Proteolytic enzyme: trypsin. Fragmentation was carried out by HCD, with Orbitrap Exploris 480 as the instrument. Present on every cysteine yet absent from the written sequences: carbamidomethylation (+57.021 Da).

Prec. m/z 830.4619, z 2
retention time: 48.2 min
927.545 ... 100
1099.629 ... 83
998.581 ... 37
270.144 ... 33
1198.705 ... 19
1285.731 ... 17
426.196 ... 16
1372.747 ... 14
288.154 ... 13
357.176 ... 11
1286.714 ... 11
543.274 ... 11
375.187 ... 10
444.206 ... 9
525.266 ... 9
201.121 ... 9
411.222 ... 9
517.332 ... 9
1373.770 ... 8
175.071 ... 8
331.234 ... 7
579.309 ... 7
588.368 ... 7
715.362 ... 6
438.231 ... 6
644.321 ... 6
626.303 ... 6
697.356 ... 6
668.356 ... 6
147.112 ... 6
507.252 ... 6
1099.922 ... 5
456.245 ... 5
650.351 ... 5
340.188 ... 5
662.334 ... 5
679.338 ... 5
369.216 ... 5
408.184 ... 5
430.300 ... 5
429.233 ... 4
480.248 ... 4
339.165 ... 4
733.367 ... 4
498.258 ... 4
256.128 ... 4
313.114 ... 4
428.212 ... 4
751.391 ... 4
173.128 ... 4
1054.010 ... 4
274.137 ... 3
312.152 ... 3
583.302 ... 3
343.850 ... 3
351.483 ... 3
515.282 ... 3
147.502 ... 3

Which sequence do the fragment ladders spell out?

The precursor is at m/z 830.4619, its charge is 2+, and its neutral mass is 1658.909 Da.

y series | from C-terminus | start H2O + H+ (19.018):
y1 147.112: +128.094 = K
y3 331.234: +184.122 = a gap that fits A + L/I (order open)
y4 430.300: +99.066 = V
y5 517.332: +87.032 = S
y6 588.368: +71.036 = A
y? 927.545: +339.177 = an unresolved gap
y? 998.581: +71.036 = A
y? 1099.629: +101.048 = T
y? 1198.705: +99.076 = V
y? 1285.731: +87.026 = S
y? 1372.747: +87.016 = S
Beyond the last y ion, up to the whole peptide (MH+): 287.17 = an unresolved gap

From a start of one proton (1.007), the b ions read from the N-terminal end:
b2 175.071: +174.064 = maybe S + S
b3 288.154: +113.083 = L/I
b4 375.187: +87.033 = S
b? 662.334: +287.147 = a gap that fits M + R (order open)
b? 733.367: +71.033 = A

The steps fix [gap 174.064]LSSVTA[gap 339.177]ASV[gap 184.122]K, where a mass stands for residues that they leave open. Leu and Ile weigh the same, so both are written L.

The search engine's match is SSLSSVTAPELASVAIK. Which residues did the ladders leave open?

SS weighs 174.064, for the gap of 174.064.
PEL weighs 339.179, for the gap of 339.177.
AI weighs 184.121, for the gap of 184.122.
The peptide's calculated mass is 1658.909 Da.

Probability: 0.99
Assigned peaks:
ion	m/z
y1	147.112
y3	331.234
y4	430.300
y5	517.332
y6	588.368
y9	927.545
y10	998.581
y11	1099.629
y12	1198.705
y13	1285.731
y14	1372.747
b2	175.071
b3	288.154
b4	375.187
b7	662.334
b8	733.367
b3-18	270.144
b4-18	357.176
b5-18	444.206
b6-18	543.274
b7-18	644.321
b8-18	715.362
internal SL-28	173.128
internal SL	201.121
internal SSV-18	256.128
internal SSV	274.137
internal PEL	340.188
internal APEL	411.222